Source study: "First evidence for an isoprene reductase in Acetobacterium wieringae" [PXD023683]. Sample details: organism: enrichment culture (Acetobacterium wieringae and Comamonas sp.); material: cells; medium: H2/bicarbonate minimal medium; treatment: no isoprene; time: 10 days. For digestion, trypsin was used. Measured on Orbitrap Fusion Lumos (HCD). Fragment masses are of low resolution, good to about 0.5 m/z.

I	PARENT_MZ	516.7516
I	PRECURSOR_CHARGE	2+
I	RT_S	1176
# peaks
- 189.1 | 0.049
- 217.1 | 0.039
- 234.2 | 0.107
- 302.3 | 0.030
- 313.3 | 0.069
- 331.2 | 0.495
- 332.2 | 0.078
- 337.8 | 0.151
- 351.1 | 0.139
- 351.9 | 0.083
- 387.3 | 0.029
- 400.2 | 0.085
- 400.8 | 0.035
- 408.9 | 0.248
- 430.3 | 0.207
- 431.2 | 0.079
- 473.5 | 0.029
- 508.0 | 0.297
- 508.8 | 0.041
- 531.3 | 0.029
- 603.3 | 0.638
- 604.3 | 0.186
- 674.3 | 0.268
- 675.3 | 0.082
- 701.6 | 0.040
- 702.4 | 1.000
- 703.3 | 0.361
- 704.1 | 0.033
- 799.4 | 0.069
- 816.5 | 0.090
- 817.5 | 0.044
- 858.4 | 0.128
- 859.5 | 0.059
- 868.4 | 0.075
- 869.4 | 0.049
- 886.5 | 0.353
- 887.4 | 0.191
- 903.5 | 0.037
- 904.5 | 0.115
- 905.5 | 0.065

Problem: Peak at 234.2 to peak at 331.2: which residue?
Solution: The spacing of 97.0 matches proline (P), whose residue mass is 97.1.

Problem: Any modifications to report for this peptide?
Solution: No modifications to list.

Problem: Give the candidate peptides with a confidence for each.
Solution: SEDRDVPSK [near certain, 99%]

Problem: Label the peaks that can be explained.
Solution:
* 189.1 = a2
* 234.2 = y2
* 313.3 = y3-H2O
* 331.2 = y3
* 408.9 = y7²⁺
* 430.3 = y4
* 431.2 = y4+i
* 473.5 = y8²⁺
* 508.0 = prec-H2O²⁺
* 603.3 = b5
* 604.3 = b5+i
* 674.3 = a6
* 702.4 = b6
* 703.3 = b6+i
* 816.5 = y7
* 817.5 = y7+i
* 858.4 = a8
* 868.4 = b8-H2O
* 886.5 = b8
* 887.4 = b8+i

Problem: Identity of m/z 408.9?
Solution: m/z 408.9 is due to y7²⁺, that is, the last 7 residues (DRDVPSK), charge 2+.

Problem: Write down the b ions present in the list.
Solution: b5, b6 and b8.

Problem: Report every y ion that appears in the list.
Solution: y2, y3, y4, y7 and y8.

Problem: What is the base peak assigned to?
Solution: At m/z 702.4 the ion is b6, which denotes the first 6 residues (SEDRDV), charge 1+.